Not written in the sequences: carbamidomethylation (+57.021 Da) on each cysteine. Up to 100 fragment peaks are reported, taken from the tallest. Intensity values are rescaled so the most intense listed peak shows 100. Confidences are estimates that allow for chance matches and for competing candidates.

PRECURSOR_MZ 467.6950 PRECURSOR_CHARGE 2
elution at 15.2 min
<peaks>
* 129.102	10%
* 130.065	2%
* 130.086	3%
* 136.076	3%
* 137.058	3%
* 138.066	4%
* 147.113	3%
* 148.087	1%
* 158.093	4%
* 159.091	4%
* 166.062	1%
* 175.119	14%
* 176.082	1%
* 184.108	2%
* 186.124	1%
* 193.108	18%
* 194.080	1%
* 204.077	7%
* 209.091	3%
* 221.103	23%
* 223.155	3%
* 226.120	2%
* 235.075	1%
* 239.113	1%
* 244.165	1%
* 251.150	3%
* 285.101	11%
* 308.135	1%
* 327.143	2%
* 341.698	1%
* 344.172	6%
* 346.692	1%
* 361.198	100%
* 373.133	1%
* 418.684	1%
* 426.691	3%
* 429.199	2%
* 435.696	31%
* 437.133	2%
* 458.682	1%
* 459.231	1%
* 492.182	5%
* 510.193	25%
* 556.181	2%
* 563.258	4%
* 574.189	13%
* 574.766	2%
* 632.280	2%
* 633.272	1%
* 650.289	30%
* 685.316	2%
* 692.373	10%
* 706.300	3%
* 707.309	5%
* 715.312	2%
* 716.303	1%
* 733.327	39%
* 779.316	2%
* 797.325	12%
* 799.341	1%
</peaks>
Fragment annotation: y1 = 175.119 | y2 = 361.198 | y4 = 563.258 | y5 = 650.289 | y6 = 797.325 | b2 = 285.101 | b5 = 574.189 | y1-NH3 = 158.093 | y2-NH3 = 344.172 | y5-H2O = 632.280 | y6-CH4SO = 733.327 | y6-H2O = 779.316 | b2-CH4SO = 221.103 | b3-CH4SO = 308.135 | b5-CH4SO = 510.193 | b5-H2O = 556.181 | precursor-CH4SO²⁺ = 435.696 | internal M[Oxidation]S = 235.075 | internal M[Oxidation]SSD = 437.133 | imm W = 159.091
Candidates, best first: {"HM[Oxidation]SSDWR": 0.99}
Modified residues: oxidation on M2
Theoretical neutral mass: 933.3763 Da
Precursor mass error: -0.9 ppm
Intensity explained: 73%
From protein: Uncharacterized protein (LOC127362983, A0A8C4DQW5)
Taxon: Dicentrarchus labrax

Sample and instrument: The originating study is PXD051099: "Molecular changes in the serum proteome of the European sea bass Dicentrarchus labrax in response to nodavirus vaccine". The specimen is from Dicentrarchus labrax. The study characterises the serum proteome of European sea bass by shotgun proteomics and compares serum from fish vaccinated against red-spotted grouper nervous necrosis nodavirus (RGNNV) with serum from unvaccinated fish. Experimental condition: material: blood serum. Digestion was done with trypsin. The instrument was Orbitrap Exploris 480.